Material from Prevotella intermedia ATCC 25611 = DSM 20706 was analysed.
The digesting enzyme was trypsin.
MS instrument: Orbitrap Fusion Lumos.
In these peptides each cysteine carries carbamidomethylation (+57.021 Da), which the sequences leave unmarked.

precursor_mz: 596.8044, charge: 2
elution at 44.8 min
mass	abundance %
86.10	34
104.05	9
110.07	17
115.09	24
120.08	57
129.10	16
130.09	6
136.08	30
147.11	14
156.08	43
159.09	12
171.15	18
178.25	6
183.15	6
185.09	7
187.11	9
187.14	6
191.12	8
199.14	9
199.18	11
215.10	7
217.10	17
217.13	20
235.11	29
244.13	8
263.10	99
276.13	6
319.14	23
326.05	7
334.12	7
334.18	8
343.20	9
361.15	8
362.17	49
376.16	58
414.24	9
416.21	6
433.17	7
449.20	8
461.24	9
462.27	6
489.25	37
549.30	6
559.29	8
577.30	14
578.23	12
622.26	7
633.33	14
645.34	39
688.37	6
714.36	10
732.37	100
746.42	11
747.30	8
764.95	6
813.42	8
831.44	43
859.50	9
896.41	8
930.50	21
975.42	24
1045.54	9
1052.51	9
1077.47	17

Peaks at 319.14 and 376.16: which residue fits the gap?
The peaks are 57.02 apart, matching glycine (G) with residue mass 57.02.

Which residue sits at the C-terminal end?
Histidine, written H.

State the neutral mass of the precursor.
The m/z less the proton mass (1.00728), all multiplied by 2, is 1191.594 Da.

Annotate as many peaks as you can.
* 156.08 = y1 +H
* 319.14 = y2 +Y
* 376.16 = y3 +G
* 489.25 = y4 +I
* 645.34 = y6 +GV
* 732.37 = y7 +S
* 831.44 = y8 +V
* 930.50 = y9 +V
* 1045.54 = y10 +D
* 263.10 = b2 +FD
* 362.17 = b3 +V
* 461.24 = b4 +V
* 714.36 = y7-H2O
* 813.42 = y8-H2O
* 235.11 = a2
* 334.18 = a3
* 171.15 = internal-VV-CO
* 187.11 = internal-VS
* 199.14 = internal-VV
* 215.10 = internal-DV
* 244.13 = internal-VSG
* 343.20 = internal-VVSG
* 86.10 = immonium L/I
* 110.07 = immonium H
* 120.08 = immonium F
* 136.08 = immonium Y

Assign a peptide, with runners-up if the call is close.
FDVVSGVIGYH, 99%

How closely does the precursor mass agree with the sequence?
Computed m/z 596.8035, giving +1.5 ppm error.

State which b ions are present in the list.
b2, b3 and b4.